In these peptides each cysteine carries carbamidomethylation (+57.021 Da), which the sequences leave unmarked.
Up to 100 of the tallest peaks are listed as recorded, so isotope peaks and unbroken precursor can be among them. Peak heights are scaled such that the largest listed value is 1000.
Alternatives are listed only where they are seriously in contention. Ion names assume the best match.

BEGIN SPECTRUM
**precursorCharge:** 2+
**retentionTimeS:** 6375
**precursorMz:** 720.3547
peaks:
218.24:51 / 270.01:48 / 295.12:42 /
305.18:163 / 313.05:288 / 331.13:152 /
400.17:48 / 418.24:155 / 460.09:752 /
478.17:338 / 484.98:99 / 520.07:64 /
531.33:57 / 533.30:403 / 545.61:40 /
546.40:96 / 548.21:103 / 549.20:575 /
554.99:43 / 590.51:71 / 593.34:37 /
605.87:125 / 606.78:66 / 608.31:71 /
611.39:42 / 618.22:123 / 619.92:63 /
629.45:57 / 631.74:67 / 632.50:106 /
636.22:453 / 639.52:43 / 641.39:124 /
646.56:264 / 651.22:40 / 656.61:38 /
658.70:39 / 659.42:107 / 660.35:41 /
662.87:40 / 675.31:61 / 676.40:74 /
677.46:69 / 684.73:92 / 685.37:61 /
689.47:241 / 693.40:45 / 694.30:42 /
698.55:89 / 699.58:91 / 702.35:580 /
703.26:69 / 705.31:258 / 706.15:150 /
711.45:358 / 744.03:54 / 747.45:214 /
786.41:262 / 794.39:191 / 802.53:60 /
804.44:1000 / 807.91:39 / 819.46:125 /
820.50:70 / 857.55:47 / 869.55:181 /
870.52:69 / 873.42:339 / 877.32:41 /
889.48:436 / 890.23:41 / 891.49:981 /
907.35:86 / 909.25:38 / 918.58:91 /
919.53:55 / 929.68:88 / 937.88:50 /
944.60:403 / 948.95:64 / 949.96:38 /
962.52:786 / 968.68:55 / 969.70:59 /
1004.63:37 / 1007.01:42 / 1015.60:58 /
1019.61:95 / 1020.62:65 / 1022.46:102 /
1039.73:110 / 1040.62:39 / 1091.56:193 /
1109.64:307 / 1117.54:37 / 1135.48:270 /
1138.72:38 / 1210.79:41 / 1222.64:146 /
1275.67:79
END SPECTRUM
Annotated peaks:
y2+ +AK 218.24
y3+ +S 305.18
y4+ +L 418.24
y5+ +D 533.30
y6+ +L 646.56
y7+ +T 747.45
y8+ +G 804.44
y9+ +S 891.49
y10+ +A 962.52
y11+ +F 1109.64
y12++ +T 605.87
y13++ +A 641.39
b3+ +(+43.01)-DAT 331.13
b4+ +F 478.17
b5+ +A 549.20
b6+ +S 636.22
b7+ +G 693.40
b8+ +T 794.39
b9+ +L 907.35
b10+ +D 1022.46
b11+ +L 1135.48
b12+ +S 1222.64
y4-H2O+ 400.17
y8-H2O+ 786.41
y11-H2O+ 1091.56
y11-H2O++ 546.40
y13-H2O++ 632.50
b3-H2O+ 313.05
b4-H2O+ 460.09
b5-H2O+ 531.33
b6-H2O+ 618.22
b7-H2O+ 675.31
b9-H2O+ 889.48
b11-H2O+ 1117.54
b13-H2O+ 1275.67
a6+ 608.31
precursor-H2O++ 711.45
Match: (+43.01)-DATFASGTLDLSAK [fairly high, 90%]
Calculated mass: 1438.6940 Da
Mass error: +0.6 ppm
Backbone bonds with an ion: 12 of 13
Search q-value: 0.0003
Species: Bacillus subtilis
Residues whose order the peaks leave open: A13-K14

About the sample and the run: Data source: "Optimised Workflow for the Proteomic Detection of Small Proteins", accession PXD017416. The analysed material came from Bacillus subtilis subsp. subtilis str. 168. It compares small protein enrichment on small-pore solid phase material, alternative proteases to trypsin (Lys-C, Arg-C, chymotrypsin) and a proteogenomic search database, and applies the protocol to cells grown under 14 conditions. Proteins were digested with trypsin. Fragmented using CID. Fragment tolerance: 0.5 m/z.